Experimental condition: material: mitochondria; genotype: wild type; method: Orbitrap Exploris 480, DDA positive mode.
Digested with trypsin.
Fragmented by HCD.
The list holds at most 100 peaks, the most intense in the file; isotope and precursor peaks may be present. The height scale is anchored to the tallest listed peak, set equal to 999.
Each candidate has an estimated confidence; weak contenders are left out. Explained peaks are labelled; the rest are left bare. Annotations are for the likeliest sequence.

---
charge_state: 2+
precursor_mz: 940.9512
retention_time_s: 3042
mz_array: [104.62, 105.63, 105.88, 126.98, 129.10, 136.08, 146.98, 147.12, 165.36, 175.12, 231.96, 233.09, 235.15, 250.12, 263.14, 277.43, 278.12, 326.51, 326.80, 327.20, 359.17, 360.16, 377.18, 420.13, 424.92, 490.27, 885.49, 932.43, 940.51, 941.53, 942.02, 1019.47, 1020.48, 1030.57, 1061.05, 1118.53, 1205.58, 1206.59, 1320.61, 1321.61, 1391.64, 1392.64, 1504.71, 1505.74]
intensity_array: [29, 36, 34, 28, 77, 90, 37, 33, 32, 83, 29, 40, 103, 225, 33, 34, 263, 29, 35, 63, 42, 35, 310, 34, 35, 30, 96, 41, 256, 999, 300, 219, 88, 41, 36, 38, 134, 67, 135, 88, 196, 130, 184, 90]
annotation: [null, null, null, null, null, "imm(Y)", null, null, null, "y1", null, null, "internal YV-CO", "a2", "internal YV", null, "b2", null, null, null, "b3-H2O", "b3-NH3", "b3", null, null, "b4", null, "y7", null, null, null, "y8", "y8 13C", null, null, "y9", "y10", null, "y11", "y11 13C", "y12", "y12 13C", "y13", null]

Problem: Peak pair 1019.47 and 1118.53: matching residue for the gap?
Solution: Difference 99.06, in line with valine (V) (residue mass 99.07).

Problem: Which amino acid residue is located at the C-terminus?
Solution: It is arginine (R).

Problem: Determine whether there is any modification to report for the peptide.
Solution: No reportable modification.

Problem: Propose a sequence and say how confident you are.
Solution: NYVLADSVSQEEEEIR
Reliability: 99%

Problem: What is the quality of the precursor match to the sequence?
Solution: Calc. m/z 940.9473, error +4.2 ppm.

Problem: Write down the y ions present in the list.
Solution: y1, y7, y8, y9, y10, y11, y12 and y13.

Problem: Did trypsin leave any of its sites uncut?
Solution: No.